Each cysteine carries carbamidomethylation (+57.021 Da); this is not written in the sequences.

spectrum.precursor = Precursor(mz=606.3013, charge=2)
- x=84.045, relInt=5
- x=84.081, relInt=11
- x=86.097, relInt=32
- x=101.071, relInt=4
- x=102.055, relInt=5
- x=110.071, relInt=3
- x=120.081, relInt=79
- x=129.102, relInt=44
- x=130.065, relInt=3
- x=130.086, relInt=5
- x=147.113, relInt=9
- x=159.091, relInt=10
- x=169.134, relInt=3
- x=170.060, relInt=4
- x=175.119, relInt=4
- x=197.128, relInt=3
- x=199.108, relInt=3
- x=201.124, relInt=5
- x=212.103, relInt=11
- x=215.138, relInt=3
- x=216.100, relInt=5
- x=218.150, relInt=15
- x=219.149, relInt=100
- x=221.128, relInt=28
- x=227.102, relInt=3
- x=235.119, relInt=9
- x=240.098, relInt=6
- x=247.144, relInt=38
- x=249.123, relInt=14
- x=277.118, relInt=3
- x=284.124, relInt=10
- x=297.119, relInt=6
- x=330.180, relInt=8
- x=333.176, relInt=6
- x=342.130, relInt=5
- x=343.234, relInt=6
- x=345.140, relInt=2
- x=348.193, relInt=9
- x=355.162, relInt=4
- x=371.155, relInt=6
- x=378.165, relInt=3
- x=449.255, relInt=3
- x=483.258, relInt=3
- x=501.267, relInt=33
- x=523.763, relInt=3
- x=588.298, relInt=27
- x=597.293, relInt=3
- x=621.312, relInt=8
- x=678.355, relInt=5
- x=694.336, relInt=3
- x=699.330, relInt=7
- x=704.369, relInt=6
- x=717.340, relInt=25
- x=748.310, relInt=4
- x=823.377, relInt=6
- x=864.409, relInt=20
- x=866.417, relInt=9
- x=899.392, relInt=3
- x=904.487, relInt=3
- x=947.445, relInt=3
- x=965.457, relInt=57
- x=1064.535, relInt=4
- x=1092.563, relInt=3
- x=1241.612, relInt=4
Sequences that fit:
* FVTFESPADAK, 99%
Theoretical neutral mass: 1210.5870 Da
Mass error: +0.9 ppm
Explained intensity: 77%
Cleavages seen: 9 of 10
Neutral mass: 1210.588 Da
Annotation: 84.05 [imm E-H2O], 84.08 [imm K-NH3], 102.06 [imm E], 120.08 [imm F], 129.10 [y1-H2O+], 130.09 [y1-NH3+], 147.11 [y1+], 201.12 [y2-NH3+], 218.15 [y2+], 219.15 [a2+], 221.13 [int(TF-CO)], 247.14 [b2+], 249.12 [int(TF)], 277.12 [int(FE)], 284.12 [int(PAD)], 330.18 [b3-H2O+], 333.18 [y3+], 348.19 [b3+], 355.16 [int(PADA)], 371.16 [int(SPAD)], 378.17 [int(TFE)], 483.26 [y5-H2O+], 501.27 [y5+], 523.76 [y10-H2O++], 588.30 [y6+], 597.29 [prec-H2O++], 699.33 [y7-H2O+], 717.34 [y7+], 864.41 [y8+], 947.45 [y9-H2O+], 965.46 [y9+], 1064.54 [y10+]

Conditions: Source organism: Homo sapiens. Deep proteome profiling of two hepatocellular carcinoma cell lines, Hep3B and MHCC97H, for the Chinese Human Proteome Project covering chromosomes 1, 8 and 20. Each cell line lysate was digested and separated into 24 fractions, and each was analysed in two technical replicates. Sample details: run type: fraction series; strain: Hep3B; material: cells; health: hepatocellular carcinoma; method: Q Exactive, data-dependent LC-MS/MS; fraction: fraction 7. Method used for fragmentation: HCD.